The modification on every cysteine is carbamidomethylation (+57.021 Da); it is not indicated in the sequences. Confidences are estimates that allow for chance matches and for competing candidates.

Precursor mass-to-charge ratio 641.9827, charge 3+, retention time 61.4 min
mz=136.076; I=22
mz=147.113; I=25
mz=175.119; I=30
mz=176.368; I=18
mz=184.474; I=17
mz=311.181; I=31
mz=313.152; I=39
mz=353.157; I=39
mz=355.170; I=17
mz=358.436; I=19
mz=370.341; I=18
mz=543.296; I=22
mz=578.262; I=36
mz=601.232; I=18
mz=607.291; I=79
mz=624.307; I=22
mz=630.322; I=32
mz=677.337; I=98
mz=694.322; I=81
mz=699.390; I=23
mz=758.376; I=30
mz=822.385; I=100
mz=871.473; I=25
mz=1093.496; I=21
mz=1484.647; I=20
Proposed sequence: GAHSPQVPSQLQSPM[Oxidation]TSR
Confidence in the match: strong
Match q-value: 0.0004
Species: Mus musculus
Neutral mass: 1922.926 Da
Explained peaks:
mz=136.076; I=22; annotation=n/a
mz=147.113; I=25; annotation=n/a
mz=175.119; I=30; annotation=y1+
mz=176.368; I=18; annotation=n/a
mz=184.474; I=17; annotation=n/a
mz=311.181; I=31; annotation=n/a
mz=313.152; I=39; annotation=SPQ internal
mz=353.157; I=39; annotation=b4+
mz=355.170; I=17; annotation=n/a
mz=358.436; I=19; annotation=n/a
mz=370.341; I=18; annotation=n/a
mz=543.296; I=22; annotation=n/a
mz=578.262; I=36; annotation=n/a
mz=601.232; I=18; annotation=n/a
mz=607.291; I=79; annotation=y5+
mz=624.307; I=22; annotation=y11++
mz=630.322; I=32; annotation=y6-CH4SO+
mz=677.337; I=98; annotation=b7+
mz=694.322; I=81; annotation=y6+
mz=699.390; I=23; annotation=n/a
mz=758.376; I=30; annotation=y7-CH4SO+
mz=822.385; I=100; annotation=y7+
mz=871.473; I=25; annotation=n/a
mz=1093.496; I=21; annotation=n/a
mz=1484.647; I=20; annotation=n/a

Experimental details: Organism: Mus musculus. The study asks whether activated Gαo directly binds effector proteins in the brain. Gαo complexes were immunopurified from mouse brain lysates pretreated with GDP or GTPγS, with control IgG immunoprecipitations as negative controls, in triplicate, and analysed by LC-MS/MS to find proteins enriched with active Gαo. Sample conditions: material: whole brain lysate immunoprecipitate; treatment: control IgG IP; extract: gel plug in-gel tryptic digest. Digestion: trypsin. Tandem mass spectra were obtained on Q Exactive Plus by means of HCD fragmentation.